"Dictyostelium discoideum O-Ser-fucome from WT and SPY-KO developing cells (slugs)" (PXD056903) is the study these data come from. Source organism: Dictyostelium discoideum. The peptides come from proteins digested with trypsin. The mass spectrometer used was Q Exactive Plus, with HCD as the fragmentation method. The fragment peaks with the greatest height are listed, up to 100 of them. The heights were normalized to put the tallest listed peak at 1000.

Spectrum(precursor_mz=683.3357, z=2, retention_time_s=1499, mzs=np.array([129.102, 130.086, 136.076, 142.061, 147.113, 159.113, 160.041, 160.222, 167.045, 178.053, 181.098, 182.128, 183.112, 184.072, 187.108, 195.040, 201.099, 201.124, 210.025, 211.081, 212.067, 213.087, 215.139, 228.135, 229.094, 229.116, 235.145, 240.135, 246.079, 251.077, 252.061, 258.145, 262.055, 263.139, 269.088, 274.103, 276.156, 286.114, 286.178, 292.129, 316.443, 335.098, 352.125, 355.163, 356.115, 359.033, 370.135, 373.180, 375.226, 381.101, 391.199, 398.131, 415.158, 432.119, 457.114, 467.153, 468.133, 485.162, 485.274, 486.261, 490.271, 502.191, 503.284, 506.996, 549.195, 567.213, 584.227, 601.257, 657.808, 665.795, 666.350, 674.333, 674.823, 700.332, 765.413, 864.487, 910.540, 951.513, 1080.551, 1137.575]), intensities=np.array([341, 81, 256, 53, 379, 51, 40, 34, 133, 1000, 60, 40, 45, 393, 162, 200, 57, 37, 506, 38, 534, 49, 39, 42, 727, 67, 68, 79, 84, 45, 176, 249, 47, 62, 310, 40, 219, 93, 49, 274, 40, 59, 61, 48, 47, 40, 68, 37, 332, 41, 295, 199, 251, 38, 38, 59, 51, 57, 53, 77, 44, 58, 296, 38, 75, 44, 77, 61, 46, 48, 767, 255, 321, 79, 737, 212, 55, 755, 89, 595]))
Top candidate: NNGESVVYQVEK, 99%
Modifications: none | Formula: C58H92N16O22 | Monoisotopic mass: 1364.6572 Da | Precursor mass error: -0.3 ppm | Explained intensity: 70% | Source protein: Heat shock 70 kDa protein, mitochondrial (mhsp70, Q8I0H7) | Organism: Dictyostelium discoideum | Order taken from the database: none
Fragment ions: 129.102 [y1-H2O+]; 130.086 [y1-NH3+]; 136.076 [immonium Y]; 147.113 [y1+]; 159.113 [internal SV-CO]; 187.108 [internal SV]; 201.099 [a2+]; 211.081 [b2-H2O+]; 212.067 [b2-NH3+]; 228.135 [internal QV]; 229.094 [b2+]; 235.145 [internal VY-CO]; 258.145 [y2-H2O+]; 263.139 [internal VY]; 269.088 [b3-NH3+]; 274.103 [internal GES]; 276.156 [y2+]; 286.114 [b3+]; 286.178 [internal SVV]; 292.129 [internal YQ]; 375.226 [y3+]; 391.199 [internal VYQ]; 398.131 [b4-NH3+]; 415.158 [b4+]; 485.162 [b5-NH3+]; 485.274 [y4-H2O+]; 486.261 [y4-NH3+]; 490.271 [internal VVYQ]; 502.191 [b5+]; 503.284 [y4+]; 584.227 [b6-NH3+]; 601.257 [b6+]; 666.350 [y5+]; 674.333 [parent-H2O++]; 674.823 [parent-NH3++]; 700.332 [b7+]; 765.413 [y6+]; 864.487 [y7+]; 951.513 [y8+]; 1080.551 [y9+]; 1137.575 [y10+]